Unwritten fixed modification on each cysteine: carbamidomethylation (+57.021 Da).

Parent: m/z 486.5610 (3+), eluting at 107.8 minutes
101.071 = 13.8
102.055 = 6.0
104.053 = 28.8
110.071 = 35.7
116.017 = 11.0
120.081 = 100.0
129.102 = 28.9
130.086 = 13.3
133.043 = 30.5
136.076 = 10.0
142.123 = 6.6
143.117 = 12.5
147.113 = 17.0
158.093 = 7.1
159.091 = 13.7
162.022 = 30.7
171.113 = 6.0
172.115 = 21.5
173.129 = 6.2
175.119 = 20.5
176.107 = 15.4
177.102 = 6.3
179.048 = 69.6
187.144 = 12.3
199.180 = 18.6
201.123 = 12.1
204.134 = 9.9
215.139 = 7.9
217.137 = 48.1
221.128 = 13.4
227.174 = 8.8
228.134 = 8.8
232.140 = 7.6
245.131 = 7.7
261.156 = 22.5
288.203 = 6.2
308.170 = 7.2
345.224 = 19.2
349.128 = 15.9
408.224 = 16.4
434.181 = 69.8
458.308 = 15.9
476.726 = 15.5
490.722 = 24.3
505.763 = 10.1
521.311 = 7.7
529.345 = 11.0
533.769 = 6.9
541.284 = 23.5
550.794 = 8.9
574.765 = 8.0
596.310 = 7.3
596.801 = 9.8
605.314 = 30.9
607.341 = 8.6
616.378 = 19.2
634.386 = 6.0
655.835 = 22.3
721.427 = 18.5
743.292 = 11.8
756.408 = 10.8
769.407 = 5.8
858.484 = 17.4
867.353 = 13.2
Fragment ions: {"120.081": "immonium F", "434.181": "b7++", "179.048": "y1+", "110.071": "immonium H", "133.043": "immonium C(cam)", "490.722": "b8++", "867.353": "b7+", "143.117": "a2+", "574.765": "b10-H2O++", "308.170": "b3+", "171.113": "b2+"}
Peptide call: GIHFCHDLVSLC
Certainty: 0.65
Measured neutral mass: 1456.661 Da

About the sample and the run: Biological source: Mus musculus. Recorded for this sample: genotype: wild type. Digest: trypsin. Recorded with HCD fragmentation (instrument: Q Exactive Plus).